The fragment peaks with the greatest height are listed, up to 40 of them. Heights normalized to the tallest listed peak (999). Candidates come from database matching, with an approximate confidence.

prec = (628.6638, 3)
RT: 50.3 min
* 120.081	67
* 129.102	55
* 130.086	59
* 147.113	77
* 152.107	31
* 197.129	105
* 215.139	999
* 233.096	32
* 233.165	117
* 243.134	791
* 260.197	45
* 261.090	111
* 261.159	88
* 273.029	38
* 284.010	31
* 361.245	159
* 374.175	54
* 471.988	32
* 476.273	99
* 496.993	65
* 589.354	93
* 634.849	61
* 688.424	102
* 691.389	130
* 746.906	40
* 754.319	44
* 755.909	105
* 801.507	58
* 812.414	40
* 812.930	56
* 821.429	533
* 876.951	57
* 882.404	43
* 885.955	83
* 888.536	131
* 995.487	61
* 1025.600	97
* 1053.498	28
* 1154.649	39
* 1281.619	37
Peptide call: LEMELNEHSLVIDTLK (confidence 99%)
Monoisotopic mass: 1882.9710 Da
Error: -0.8 ppm
Intensity explained: 82%
Protein's organism: Homo sapiens
Observed mass: 1882.970 Da
Residues whose order the peaks leave open: none
Peak assignments:
  129.102 y1-H2O
  130.086 y1-NH3
  147.113 y1
  215.139 a2
  233.096 internal EM-CO
  243.134 b2
  260.197 y2
  261.090 internal EM
  361.245 y3
  374.175 b3
  476.273 y4
  589.354 y5
  634.849 y11²⁺
  688.424 y6
  691.389 y12²⁺
  746.906 y13-H2O²⁺
  755.909 y13²⁺
  801.507 y7
  821.429 y14²⁺
  876.951 y15-H2O²⁺
  885.955 y15²⁺
  888.536 y8
  1025.600 y9
  1154.649 y10

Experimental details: The origin of the sample is Homo sapiens. Precursors were fragmented using HCD.